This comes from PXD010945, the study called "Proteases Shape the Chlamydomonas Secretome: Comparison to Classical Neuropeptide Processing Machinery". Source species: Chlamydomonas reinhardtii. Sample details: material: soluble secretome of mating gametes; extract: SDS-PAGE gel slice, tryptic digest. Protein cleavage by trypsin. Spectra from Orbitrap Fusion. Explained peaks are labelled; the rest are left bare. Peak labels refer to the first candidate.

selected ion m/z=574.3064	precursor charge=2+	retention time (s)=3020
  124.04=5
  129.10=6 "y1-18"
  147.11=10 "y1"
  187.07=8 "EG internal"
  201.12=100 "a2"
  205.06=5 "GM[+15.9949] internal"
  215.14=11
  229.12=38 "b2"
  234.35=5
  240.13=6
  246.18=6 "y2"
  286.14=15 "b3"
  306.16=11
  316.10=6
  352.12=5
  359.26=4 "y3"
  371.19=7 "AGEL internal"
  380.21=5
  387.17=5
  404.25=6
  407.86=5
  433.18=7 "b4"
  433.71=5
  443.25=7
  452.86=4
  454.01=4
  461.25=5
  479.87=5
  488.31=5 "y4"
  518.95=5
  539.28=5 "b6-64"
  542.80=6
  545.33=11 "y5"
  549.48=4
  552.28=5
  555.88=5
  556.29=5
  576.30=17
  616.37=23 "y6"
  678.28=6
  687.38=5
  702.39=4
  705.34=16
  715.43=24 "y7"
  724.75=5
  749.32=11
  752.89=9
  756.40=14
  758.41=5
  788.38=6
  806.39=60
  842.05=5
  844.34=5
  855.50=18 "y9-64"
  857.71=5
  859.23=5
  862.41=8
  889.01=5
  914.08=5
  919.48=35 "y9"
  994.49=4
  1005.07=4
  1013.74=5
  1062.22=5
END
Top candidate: VEGM[+15.9949]VAGELVK, almost certain
Molecular formula: C49H86N12O17S
Precursor mass error: +2.4 ppm
Share of listed intensity explained: 49%
Cleavages seen: 9 of 10
Taxon: Chlamydomonas reinhardtii